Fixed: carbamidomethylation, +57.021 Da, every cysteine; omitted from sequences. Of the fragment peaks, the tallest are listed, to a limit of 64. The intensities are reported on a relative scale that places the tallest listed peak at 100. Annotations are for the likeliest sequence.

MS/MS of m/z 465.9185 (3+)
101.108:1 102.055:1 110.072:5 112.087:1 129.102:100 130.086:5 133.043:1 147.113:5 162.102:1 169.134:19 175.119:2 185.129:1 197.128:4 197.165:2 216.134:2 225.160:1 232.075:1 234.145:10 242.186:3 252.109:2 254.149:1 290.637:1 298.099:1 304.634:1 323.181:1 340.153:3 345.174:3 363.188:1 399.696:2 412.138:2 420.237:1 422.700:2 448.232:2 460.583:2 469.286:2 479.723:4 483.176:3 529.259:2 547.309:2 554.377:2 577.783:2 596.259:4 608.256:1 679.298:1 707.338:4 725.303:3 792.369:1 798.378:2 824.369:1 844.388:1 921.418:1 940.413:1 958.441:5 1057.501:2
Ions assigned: {"147.113": "y1", "234.145": "y2", "363.188": "y3", "547.309": "y5", "707.338": "y6", "844.388": "y7", "422.700": "y7 2+", "958.441": "y9", "479.723": "y9 2+", "1057.501": "y10", "529.259": "y10 2+", "577.783": "y11 2+", "242.186": "b2", "129.102": "y1-H2O", "130.086": "y1-NH3", "216.134": "y2-H2O", "345.174": "y3-H2O", "225.160": "b2-NH3", "252.109": "GGH internal", "254.149": "PVG internal", "412.138": "GGHC internal", "448.232": "PVGGH internal", "101.108": "imm. K", "102.055": "imm. E", "110.072": "imm. H", "133.043": "imm. C(cam)"}
Best candidate: LKPVGGHCALESK
Match confidence: secure, 99%
Runners-up: nothing close
Modifications: only the fixed ones
Mass error: -0.2 ppm
Matched intensity: 71%
Cleavages seen: 9 of 12
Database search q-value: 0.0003
Source protein: Factor VII-activating protease (Habp2, Q6L711)
Precursor neutral mass: 1394.734 Da
Order taken from the database: L1-K2, A9-L10

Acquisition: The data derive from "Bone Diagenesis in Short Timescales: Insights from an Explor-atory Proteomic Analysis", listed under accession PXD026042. The sample derives from Rattus rattus. The sample: material: limb bone; extract: acid-insoluble guanidine hydrochloride extract. The protease here was trypsin. Measurements were performed with Q Exactive HF as the instrument.